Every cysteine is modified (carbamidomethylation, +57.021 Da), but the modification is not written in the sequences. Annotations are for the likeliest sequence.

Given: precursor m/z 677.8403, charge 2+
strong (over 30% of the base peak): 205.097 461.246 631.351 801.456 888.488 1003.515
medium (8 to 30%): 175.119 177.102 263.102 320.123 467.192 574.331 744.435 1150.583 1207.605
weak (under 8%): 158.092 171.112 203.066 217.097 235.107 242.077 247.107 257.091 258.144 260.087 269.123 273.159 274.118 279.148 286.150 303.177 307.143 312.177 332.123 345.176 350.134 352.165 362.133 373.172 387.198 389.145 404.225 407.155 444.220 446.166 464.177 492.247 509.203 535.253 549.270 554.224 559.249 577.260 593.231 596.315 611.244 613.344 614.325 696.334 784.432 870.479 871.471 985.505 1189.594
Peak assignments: y(1) 175.119; y(2) 303.177; y(3) 404.225; y(4) 461.246; y(5) 574.331; y(6) 631.351; y(7) 744.435; y(8) 801.456; y(9) 888.488; y(10) 1003.515; y(11) 1150.583; y(12) 1207.605; b(2) 205.097; b(3) 352.165; b(4) 467.192; b(5) 554.224; b(6) 611.244; y(1)-NH3 158.092; y(2)-NH3 286.150; y(3)-NH3 387.198; y(4)-NH3 444.220; y(6)-H2O 613.344; y(6)-NH3 614.325; y(8)-NH3 784.432; y(9)-H2O 870.479; y(10)-H2O 985.505; y(12)-H2O 1189.594; b(6)-H2O 593.231; a(2) 177.102; int(GI) 171.112; int(DS) 203.066; int(FD-CO) 235.107; int(DSG-H2O) 242.077; int(SGI) 258.144; int(DSG) 260.087; int(FD) 263.102; int(GFD) 320.123; int(FDS-H2O) 332.123; int(FDS) 350.134; int(DSGI) 373.172; int(GFDS) 407.155
Sequence: FGFDSGIGLGTQR 99%
Modifications: none
Cleavages seen: 12 of 12
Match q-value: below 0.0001
Measured neutral mass: 1353.666 Da
Residues whose order the peaks leave open: none

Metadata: The study's record names Alteromonas macleodii and Ruegeria pomeroyi DSS-3. Experimental condition: strain: DSS-3; material: cells; medium: acetate. Proteolysis: trypsin. Instrument of acquisition: Orbitrap Fusion.